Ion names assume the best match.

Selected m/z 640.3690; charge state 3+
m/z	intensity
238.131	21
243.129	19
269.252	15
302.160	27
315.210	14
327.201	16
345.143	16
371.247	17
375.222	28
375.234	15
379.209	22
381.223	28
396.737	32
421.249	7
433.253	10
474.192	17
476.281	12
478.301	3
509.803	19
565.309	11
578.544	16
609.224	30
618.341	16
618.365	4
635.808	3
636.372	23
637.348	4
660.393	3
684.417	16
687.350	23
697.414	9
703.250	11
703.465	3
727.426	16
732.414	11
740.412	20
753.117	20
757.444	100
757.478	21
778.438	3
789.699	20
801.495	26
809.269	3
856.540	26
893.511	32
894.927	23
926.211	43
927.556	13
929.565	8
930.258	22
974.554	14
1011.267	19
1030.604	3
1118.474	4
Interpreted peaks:
238.131 a2+
375.222 b7++
379.209 b3+
565.309 b5+
618.341 b6-H2O+
660.393 y6+
740.412 y7-NH3+
757.444 y7+
927.556 y9+
974.554 b10-H2O+
Call: [+57.0215]-HAIVSAIAATAVPALVMAR
Posterior probability: 40%
Measured neutral mass: 1918.085 Da

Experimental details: The material is from Arabidopsis thaliana. Recorded for this sample: material: seedlings; time: 10 days; extract: anti-GFP immunoprecipitation. Digestion: trypsin. The measurements used timsTOF Pro as the mass spectrometer and CID for fragmentation.